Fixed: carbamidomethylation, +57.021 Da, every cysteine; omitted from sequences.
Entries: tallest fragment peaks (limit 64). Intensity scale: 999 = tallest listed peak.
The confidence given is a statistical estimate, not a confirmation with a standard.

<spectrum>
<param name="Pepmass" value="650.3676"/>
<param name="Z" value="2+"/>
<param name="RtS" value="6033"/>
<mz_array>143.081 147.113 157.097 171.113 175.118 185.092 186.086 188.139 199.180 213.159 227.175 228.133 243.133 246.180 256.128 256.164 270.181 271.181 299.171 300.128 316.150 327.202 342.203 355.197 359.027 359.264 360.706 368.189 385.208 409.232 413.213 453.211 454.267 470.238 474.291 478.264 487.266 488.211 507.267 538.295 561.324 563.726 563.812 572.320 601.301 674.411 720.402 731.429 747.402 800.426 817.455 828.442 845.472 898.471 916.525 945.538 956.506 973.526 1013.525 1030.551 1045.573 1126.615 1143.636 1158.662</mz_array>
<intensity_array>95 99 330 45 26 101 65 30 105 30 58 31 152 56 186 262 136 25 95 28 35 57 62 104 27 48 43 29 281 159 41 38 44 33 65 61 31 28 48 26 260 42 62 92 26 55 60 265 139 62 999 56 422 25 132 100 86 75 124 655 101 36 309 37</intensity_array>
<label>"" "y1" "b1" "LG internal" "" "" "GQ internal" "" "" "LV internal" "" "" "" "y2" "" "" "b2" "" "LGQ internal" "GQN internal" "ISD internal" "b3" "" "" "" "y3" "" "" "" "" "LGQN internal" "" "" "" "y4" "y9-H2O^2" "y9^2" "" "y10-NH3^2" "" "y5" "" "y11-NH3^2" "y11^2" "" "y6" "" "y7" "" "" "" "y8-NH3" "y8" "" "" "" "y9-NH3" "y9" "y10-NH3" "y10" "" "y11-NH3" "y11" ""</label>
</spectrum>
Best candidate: [Carbamyl]-ILGQNGISDLVK
Certainty: almost certain
Next best: none found
Modified residues: carbamylation on the N-terminus | Protein's organism: Homo sapiens | Stretches of unproven order: none

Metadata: Organism: Homo sapiens. The sample: strain: NB4; material: cells; medium: RPMI-1640; method: label-free nanoLC-MS/MS, Q Exactive, Top10 HCD. Fragmentation: HCD.